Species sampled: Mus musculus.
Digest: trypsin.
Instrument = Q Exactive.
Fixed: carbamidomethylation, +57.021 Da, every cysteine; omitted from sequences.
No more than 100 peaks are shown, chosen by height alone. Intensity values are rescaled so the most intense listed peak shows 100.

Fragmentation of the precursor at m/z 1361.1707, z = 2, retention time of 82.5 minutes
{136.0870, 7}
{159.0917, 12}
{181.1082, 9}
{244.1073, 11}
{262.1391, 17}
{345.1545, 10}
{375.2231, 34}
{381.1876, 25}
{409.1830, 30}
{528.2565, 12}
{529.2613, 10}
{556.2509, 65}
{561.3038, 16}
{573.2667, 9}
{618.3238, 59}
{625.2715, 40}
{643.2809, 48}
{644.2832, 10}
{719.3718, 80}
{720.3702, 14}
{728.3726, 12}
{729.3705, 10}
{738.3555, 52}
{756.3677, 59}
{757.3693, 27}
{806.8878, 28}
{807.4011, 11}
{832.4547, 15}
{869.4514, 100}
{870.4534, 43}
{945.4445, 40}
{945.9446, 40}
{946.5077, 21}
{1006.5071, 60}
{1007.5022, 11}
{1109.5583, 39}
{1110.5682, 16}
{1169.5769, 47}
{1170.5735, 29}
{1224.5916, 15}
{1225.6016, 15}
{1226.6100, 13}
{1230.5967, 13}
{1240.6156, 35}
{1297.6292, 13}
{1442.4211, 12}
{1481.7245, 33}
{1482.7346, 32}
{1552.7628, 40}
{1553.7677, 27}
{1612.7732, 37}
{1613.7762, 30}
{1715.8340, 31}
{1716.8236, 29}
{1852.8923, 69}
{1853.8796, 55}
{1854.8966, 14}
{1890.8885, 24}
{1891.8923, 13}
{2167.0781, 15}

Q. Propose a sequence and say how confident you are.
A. AEAHFSLIHYAGTVDYNITGWLDK, probability 99%

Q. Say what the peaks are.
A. 869.4514 is b8, 719.3718 is y6, 1852.8923 is y16, 556.2509 is b5, 1006.5071 is b9, 618.3238 is y5, 756.3677 is b7, 738.3555 is b7-H2O, 643.2809 is b6, 1169.5769 is b10, 870.4534 is b8 isotope, 945.4445 is b17++, 945.9446 is b17++ isotope, 625.2715 is b6-H2O, 1552.7628 is y14, 1109.5583 is y9, 1612.7732 is b15, 1240.6156 is b11, 375.2231 is y3, 1481.7245 is y13, 1482.7346 is y13 isotope, 1715.8340 is y15, 409.1830 is b4, 1613.7762 is b15 isotope, 1170.5735 is b10 isotope, 1716.8236 is y15 isotope, 806.8878 is b15++, 1553.7677 is y14 isotope, 757.3693 is b7 isotope, 381.1876 is a4, 946.5077 is y8, 262.1391 is y2, 1110.5682 is y9 isotope, 561.3038 is y4, 1224.5916 is y10, 1225.6016 is y10 isotope, 832.4547 is y7, 720.3702 is y6 isotope, 1297.6292 is b12, 1230.5967 is b22++, 1226.6100 is y10 2nd isotope, 728.3726 is a7, 528.2565 is a5, 159.0917 is imm(W), 244.1073 is internal GW, 1007.5022 is b9 isotope, 644.2832 is b6 isotope, 729.3705 is a7 isotope, 345.1545 is internal TGW